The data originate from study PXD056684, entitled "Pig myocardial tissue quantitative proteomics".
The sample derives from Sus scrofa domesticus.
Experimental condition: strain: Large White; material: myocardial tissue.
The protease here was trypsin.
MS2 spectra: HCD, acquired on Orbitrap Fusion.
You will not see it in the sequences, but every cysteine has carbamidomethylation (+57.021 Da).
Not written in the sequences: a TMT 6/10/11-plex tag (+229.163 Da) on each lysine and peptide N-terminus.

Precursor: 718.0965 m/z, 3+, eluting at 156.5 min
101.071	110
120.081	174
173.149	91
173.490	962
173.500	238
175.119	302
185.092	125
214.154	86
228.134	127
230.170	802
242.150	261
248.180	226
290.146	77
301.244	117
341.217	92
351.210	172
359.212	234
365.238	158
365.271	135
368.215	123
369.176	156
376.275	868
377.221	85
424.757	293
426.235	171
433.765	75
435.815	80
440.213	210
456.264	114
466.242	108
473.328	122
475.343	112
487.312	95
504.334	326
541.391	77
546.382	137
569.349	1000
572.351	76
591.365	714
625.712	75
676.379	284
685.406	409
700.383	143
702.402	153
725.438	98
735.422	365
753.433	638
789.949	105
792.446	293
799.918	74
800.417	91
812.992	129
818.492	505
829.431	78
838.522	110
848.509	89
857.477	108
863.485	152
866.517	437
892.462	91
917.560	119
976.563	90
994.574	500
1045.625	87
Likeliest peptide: EPLPSLQLQVVQSQK (prob. 99%)
Chemical formula: C91[13C]8H168N22[15N]2O28
Intensity explained: 58%
Measured neutral mass: 2151.268 Da
Peaks accounted for:
  376.275 y1
  504.334 y2
  591.365 y3
  818.492 y5
  917.560 y6
  1045.625 y7
  359.212 b1
  456.264 b2
  569.349 b3
  753.433 b5
  866.517 b6
  994.574 b7
  487.312 y2-NH3
  702.402 y4-NH3
  351.210 y4-H2O++
  735.422 b5-H2O
  848.509 b6-H2O
  976.563 b7-H2O
  725.438 a5
  838.522 a6
  185.092 PS internal
  214.154 LQ-CO internal
  228.134 QV internal
  242.150 LQ internal
  341.217 LQV internal
  426.235 PSLQ internal
  101.071 imm(Q)
  230.170 intact tag